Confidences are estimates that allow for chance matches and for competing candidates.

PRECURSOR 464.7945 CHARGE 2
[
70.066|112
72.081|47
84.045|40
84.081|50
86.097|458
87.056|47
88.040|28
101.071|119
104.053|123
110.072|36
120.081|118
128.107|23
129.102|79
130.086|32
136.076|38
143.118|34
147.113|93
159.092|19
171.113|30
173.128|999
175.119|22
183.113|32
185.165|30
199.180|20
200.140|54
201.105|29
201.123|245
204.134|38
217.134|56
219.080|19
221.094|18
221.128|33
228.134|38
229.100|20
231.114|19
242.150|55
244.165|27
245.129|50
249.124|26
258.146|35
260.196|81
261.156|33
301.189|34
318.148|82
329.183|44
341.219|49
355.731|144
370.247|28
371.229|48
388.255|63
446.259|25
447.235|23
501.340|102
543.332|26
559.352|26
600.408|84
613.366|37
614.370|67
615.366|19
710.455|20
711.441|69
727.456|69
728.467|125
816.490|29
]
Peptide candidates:
1) SIQVIQLK	99%
Modifications: none; Chemical formula: C42H77N11O12; Matched intensity: 65%; Cleavages seen: 6 of 7; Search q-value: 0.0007; Source protein: Glucose-6-phosphate 1-dehydrogenase (PSYICH_LOCUS4146, A0A9P0CN54); Taxon: Psylliodes chrysocephalus; Residues the ladder does not order: S1-I2
What each peak is: 147.113 = y_1, 260.196 = y_2, 388.255 = y_3, 501.340 = y_4, 600.408 = y_5, 728.467 = y_6, 201.123 = b_2, 329.183 = b_3, 129.102 = y_1-H2O, 130.086 = y_1-NH3, 370.247 = y_3-H2O, 371.229 = y_3-NH3, 711.441 = y_6-NH3, 183.113 = b_2-H2O, 173.128 = a_2, 301.189 = a_3, 200.140 = QV-CO internal, 228.134 = QV internal, 242.150 = IQ internal, 341.219 = IQV internal, 72.081 = imm V, 84.045 = imm Q-NH3, 84.081 = imm K-NH3, 86.097 = imm L/I, 101.071 = imm Q

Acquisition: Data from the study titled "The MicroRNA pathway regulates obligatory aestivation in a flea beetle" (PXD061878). Origin (species): Psylliodes chrysocephalus. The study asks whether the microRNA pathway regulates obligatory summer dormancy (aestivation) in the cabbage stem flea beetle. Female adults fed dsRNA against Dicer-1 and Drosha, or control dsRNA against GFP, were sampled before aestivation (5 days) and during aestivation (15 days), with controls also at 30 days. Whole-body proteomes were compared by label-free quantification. Conditions of this sample: material: whole body, adult females (pool of 4). Enzyme: trypsin. For these measurements the instrument was Q Exactive and fragmentation was done by HCD.